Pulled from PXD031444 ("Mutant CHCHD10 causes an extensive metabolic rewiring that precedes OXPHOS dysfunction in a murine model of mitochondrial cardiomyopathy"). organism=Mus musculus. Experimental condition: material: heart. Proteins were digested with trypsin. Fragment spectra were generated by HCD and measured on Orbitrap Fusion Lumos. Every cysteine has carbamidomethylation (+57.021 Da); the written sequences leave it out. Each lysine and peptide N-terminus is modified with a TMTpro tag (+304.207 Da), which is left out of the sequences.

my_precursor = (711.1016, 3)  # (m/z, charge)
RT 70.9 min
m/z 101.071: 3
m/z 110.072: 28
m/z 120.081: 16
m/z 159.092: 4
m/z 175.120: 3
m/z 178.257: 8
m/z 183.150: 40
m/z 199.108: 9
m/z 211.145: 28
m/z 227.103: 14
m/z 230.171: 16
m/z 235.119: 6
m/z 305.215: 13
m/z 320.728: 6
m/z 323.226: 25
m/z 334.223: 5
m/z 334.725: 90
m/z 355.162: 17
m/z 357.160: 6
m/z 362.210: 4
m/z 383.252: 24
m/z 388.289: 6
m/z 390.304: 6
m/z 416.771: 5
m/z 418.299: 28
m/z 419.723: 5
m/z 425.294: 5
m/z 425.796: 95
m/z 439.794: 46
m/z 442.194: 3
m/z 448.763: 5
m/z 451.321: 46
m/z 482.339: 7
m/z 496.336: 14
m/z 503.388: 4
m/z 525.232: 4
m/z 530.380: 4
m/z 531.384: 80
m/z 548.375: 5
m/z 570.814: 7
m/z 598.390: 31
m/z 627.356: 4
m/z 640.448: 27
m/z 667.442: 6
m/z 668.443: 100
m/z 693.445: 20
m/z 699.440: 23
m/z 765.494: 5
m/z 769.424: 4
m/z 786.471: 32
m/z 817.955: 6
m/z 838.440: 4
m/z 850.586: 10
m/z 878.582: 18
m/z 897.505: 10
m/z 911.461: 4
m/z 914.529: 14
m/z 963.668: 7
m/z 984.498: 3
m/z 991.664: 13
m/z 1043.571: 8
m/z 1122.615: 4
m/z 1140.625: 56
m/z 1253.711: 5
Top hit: LLHPIIPEQSTFK
Confidence: 99%
Formula: C88[13C]14H165N19[15N]4O25 | Calculated mass: 2130.2698 Da | Precursor mass error: +6.2 ppm | Matched intensity: 77% | Cleavages seen: 12 of 12 | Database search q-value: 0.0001 | From protein: Protein SGT1 homolog (Sugt1, Q9CX34) | Organism: Mus musculus
Ion assignments: imm(Q) at 101.071, imm(H) at 110.072, imm(F) at 120.081, PI-CO internal at 183.150, PE-CO internal at 199.108, PI internal at 211.145, PE internal at 227.103, HP internal at 235.119, intact tag at 305.215, b3^2 at 334.725, PEQ internal at 355.162, b4^2 at 383.252, a1 at 390.304, b1 at 418.299, b5^2 at 439.794, PEQS internal at 442.194, y5-H2O^2 at 448.763, y1 at 451.321, b6^2 at 496.336, a2 at 503.388, b2 at 531.384, y7^2 at 570.814, y2 at 598.390, y8^2 at 627.356, a3 at 640.448, b3 at 668.443, y3 at 699.440, b4 at 765.494, y4 at 786.471, a5 at 850.586, b5 at 878.582, y5-NH3 at 897.505, y5 at 914.529, a6 at 963.668, b6 at 991.664, y6 at 1043.571, y7-H2O at 1122.615, y7 at 1140.625, y8 at 1253.711